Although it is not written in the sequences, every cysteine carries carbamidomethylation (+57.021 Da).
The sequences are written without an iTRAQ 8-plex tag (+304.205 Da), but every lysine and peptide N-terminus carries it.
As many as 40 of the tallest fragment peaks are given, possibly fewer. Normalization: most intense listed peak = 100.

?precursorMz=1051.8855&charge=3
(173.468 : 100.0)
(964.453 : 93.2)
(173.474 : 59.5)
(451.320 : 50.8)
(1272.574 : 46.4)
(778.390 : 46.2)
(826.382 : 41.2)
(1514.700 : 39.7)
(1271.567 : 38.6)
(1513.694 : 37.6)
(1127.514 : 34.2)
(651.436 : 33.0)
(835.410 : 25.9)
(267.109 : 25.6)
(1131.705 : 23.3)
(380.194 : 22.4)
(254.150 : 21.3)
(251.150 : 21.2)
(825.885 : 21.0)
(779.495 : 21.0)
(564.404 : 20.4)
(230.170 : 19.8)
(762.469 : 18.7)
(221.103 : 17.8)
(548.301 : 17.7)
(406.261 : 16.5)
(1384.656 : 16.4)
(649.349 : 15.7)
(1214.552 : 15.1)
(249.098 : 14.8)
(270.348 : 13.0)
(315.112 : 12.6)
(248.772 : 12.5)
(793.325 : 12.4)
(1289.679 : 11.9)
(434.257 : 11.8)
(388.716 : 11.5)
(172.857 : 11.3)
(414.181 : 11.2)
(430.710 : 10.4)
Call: ENTEGEYSGIEHIVCPGVVQSIK [99%]
Molecular formula: C123[13C]14H221N35[15N]2O45S
Calculated monoisotopic mass: 3152.6273 Da
Matched intensity: 74%
From protein: Isocitrate dehydrogenase [NAD] subunit 2, mitochondrial (IDH2, P28241)
Position in protein: 151-173
Organism: Saccharomyces cerevisiae
Observed mass: 3152.635 Da
Order not shown by the fragments: I13-C15, P16-V19
Peak annotations:
ion	m/z
EH-H2O internal	249.098
HI internal	251.150
PGV internal	254.150
EH internal	267.109
CPG internal	315.112
IEH internal	380.194
a1	406.261
VCPG internal	414.181
b1	434.257
y1	451.320
b2	548.301
y2	564.404
b3	649.349
y3	651.436
y4-NH3	762.469
b4	778.390
y4	779.495
b12²⁺	825.885
b12²⁺+i	826.382
b5	835.410
b6	964.453
b7	1127.514
y8	1131.705
b8	1214.552
b9	1271.567
b9+i	1272.574
b10	1384.656
b11	1513.694
b11+i	1514.700

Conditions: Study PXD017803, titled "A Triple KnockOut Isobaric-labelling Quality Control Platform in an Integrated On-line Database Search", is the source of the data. The analysed material came from Saccharomyces cerevisiae. Digest: trypsin. For these spectra the fragmentation method was HCD.